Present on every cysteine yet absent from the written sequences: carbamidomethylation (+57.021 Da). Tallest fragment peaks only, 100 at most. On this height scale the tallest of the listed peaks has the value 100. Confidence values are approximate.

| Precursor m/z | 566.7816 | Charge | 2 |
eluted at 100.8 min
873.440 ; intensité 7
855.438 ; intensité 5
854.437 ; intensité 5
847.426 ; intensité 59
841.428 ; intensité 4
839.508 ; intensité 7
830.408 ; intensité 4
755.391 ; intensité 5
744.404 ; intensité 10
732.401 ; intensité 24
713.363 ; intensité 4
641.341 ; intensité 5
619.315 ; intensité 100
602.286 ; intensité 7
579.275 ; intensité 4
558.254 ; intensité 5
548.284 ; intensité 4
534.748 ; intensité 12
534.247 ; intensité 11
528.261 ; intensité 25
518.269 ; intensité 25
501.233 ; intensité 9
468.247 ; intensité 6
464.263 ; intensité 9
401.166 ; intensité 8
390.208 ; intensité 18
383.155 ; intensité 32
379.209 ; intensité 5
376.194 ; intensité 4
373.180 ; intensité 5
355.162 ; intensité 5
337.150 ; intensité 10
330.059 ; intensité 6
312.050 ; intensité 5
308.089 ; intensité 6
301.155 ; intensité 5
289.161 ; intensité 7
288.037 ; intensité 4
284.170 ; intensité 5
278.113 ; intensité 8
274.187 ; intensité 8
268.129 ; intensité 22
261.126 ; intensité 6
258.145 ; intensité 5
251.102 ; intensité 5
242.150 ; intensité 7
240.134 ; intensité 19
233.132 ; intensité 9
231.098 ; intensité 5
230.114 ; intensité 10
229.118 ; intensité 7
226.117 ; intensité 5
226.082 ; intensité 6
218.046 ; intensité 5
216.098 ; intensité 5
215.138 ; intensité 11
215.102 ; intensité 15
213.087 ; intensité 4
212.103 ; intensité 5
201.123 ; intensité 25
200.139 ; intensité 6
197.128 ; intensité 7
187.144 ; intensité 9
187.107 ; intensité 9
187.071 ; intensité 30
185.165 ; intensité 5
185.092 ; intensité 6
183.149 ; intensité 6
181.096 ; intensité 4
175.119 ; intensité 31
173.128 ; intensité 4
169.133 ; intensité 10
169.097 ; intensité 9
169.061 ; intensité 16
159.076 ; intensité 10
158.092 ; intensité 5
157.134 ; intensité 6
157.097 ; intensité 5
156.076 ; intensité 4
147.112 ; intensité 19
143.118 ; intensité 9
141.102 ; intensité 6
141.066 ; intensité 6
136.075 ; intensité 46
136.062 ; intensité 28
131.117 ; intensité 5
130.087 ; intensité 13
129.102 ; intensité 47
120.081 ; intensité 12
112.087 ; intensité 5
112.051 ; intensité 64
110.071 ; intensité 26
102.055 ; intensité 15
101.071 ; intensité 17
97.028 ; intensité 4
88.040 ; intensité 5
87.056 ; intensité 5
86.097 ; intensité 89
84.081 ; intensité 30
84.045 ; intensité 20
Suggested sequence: EGVDITQTNR (confidence 0.99)
PTMs: none
Theoretical neutral mass: 1131.5520 Da
Explained intensity: 43%
Bonds covered: 8 of 9
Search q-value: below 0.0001
Protein match: Large proline-rich protein BAG6 isoform X1 (bag6, A0AC58HBV5)
Residues: 906-915
Measured neutral mass: 1131.549 Da
Assignments:
- imm(E-H2O), 84.045
- imm(L/I), 86.097
- imm(N), 87.056
- imm(D), 88.040
- imm(Q), 101.071
- a_1+, 102.055
- imm(R-NH3), 112.087
- y_1-NH3+, 158.092
- a_2+, 159.076
- b_2-H2O+, 169.061
- y_1+, 175.119
- b_2+, 187.071
- a_3+, 258.145
- b_3-H2O+, 268.129
- y_2+, 289.161
- y_5-H2O++, 301.155
- y_3-NH3+, 373.180
- b_4-H2O+, 383.155
- y_3+, 390.208
- b_4+, 401.166
- y_4+, 518.269
- y_5-NH3+, 602.286
- y_5+, 619.315
- y_6+, 732.401
- y_7-NH3+, 830.408
- y_7+, 847.426

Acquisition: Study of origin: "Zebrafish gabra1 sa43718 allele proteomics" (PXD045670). Sample origin: Danio rerio. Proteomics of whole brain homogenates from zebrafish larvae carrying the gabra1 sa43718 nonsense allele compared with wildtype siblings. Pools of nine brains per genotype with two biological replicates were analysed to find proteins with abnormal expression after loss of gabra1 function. Sample conditions: material: whole brain homogenate. Proteins were proteolysed with trypsin. These spectra were measured on Q Exactive.